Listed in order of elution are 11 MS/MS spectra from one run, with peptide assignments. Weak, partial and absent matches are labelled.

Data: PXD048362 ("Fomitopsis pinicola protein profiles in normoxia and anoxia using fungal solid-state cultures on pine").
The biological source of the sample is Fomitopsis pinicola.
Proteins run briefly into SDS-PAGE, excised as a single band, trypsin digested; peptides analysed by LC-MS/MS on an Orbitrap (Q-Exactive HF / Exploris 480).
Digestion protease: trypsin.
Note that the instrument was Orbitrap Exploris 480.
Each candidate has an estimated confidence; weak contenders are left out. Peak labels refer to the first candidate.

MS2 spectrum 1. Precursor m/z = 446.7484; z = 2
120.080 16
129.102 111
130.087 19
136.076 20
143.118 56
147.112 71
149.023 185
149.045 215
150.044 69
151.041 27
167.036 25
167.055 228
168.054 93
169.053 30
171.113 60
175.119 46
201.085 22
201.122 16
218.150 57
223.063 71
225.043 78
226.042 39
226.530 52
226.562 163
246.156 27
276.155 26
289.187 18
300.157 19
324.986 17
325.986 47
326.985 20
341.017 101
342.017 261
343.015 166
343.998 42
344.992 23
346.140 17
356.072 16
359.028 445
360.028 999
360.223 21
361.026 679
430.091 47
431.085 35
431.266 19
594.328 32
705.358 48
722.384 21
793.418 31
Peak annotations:
147.11  y_1
218.15  y_2
289.19  y_3
360.22  y_4
431.27  y_5
594.33  y_6
722.38  y_7
793.42  y_8
171.11  b_2
129.10  y_1-H2O
130.09  y_1-NH3
201.12  y_2-NH3
705.36  y_7-NH3
143.12  a_2
136.08  Y immonium
Best candidate: VAQYAAAAK
Probability correct: 90%

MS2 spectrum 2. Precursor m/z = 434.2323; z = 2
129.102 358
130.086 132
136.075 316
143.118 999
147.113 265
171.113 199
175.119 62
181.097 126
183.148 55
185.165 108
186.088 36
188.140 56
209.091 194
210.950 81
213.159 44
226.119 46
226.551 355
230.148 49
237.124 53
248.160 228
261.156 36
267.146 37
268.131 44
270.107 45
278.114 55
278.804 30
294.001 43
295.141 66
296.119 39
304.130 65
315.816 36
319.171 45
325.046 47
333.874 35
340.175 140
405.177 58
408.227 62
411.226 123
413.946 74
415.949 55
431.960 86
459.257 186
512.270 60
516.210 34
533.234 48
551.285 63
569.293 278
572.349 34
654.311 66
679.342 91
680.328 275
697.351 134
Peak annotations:
147.11  y_1
248.16  y_2
411.23  y_3
512.27  y_4
569.29  y_5
697.35  y_6
171.11  b_2
129.10  y_1-H2O
130.09  y_1-NH3
230.15  y_2-H2O
551.29  y_5-H2O
679.34  y_6-H2O
680.33  y_6-NH3
340.18  y_6-H2O++
143.12  a_2
186.09  internal QG
136.08  Y immonium
Best candidate: GLQGTYTK
Probability correct: 99%

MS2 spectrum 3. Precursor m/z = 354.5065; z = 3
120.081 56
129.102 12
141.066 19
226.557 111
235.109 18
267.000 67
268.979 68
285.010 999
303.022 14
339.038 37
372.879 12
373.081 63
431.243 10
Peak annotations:
431.24  y_3
129.10  y_1-H2O
120.08  F immonium
Best candidate: ADFEAPHFK
Probability correct: 60%

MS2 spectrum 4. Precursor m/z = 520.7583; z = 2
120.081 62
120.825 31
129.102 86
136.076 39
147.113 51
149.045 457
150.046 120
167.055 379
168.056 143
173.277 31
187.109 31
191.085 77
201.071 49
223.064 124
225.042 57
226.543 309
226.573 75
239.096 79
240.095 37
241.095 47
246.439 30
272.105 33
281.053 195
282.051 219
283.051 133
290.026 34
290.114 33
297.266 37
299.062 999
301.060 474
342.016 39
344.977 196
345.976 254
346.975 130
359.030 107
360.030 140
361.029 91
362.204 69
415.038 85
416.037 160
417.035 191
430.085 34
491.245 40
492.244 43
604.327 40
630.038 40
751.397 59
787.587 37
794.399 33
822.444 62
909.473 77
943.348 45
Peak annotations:
147.11  y_1
362.20  y_3
491.25  y_4
604.33  y_5
751.40  y_6
822.44  y_7
909.47  y_8
290.11  b_3
129.10  y_1-H2O
201.07  b_2-H2O
272.11  b_3-H2O
191.09  a_2
120.08  F immonium
Best candidate: MSAFLESQK
Probability correct: 90%

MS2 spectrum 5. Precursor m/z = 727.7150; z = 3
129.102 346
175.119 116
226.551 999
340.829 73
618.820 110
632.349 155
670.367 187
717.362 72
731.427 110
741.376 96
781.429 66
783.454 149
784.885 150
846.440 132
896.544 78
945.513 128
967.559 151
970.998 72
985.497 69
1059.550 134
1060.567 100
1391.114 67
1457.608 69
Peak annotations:
175.12  y_1
632.35  y_5
731.43  y_6
846.44  y_7
945.51  y_8
1059.55  y_9
741.38  y_13++
784.89  y_14++
618.82  b_11++
717.36  b_13-NH3++
Best candidate: KLEELSPSTHNVDVPNVFR
Probability correct: 90%

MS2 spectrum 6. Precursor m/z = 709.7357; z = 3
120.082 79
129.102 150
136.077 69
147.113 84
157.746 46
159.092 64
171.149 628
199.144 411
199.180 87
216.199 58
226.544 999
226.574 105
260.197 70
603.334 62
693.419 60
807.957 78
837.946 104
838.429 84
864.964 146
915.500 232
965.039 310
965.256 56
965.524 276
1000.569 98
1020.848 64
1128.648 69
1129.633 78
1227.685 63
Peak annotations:
147.11  y_1
260.20  y_2
603.33  y_5
1000.57  y_9
1128.65  y_10
864.96  y_15++
915.50  y_16++
965.04  y_17++
199.14  b_2
129.10  y_1-H2O
171.15  a_2
Best candidate: VVVTDLDEKKAQVVVDEIK
Probability correct: 90%

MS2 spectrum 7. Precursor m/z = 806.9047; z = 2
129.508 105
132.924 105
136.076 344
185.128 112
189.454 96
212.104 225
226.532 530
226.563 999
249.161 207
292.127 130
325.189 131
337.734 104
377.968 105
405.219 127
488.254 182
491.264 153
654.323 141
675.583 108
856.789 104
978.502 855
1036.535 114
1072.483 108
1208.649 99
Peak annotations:
491.26  y_4
654.32  y_5
978.50  y_9
405.22  b_3
488.25  b_4-H2O
249.16  a_2
212.10  internal PGG
325.19  internal PGGI
136.08  Y immonium
Best candidate: LYQTEPGGIYSAWK
Probability correct: 90%

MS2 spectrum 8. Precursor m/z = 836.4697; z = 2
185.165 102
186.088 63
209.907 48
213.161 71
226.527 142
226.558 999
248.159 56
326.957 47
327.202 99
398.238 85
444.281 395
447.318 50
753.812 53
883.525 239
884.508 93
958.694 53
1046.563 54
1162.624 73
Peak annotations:
248.16  y_2
444.28  y_4
883.53  y_9
213.16  b_2
327.20  b_3
398.24  b_4
185.17  a_2
Best candidate: VLNALDYPAATVPVTK
Probability correct: 90%

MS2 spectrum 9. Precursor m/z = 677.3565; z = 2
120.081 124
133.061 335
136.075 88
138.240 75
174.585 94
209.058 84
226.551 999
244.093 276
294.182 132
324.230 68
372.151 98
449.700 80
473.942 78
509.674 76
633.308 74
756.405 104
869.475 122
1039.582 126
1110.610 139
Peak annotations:
294.18  y_2
869.48  y_7
1039.58  y_9
1110.61  y_10
244.09  b_2
372.15  b_4
120.08  F immonium
136.08  Y immonium
Best candidate: DQAGLIYDALFK
Probability correct: 99%

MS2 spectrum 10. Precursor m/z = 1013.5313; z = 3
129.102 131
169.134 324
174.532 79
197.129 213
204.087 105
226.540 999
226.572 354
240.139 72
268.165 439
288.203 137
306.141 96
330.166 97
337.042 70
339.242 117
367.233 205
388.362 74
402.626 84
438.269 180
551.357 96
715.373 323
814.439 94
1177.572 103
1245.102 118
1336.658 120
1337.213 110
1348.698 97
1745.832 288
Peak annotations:
288.20  y_2
715.37  y_6
814.44  y_7
1177.57  y_10
1745.83  y_16
197.13  b_2
268.17  b_3
367.23  b_4
438.27  b_5
551.36  b_6
169.13  a_2
330.17  internal SLE
Best candidate: PVAVALWSLEVKPGEDGIESFVPQSDLR
Probability correct: 90%

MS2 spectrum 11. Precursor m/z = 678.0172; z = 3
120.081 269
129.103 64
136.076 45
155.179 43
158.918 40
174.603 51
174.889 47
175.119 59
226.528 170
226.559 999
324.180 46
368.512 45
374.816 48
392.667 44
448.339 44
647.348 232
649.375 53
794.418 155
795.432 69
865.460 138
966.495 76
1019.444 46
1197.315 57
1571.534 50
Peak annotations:
175.12  y_1
647.35  y_5
324.18  y_5++
794.42  y_6
865.46  y_7
966.50  y_8
120.08  F immonium
Best candidate: FDKGFLLNMTAFPEFVR
Probability correct: 90%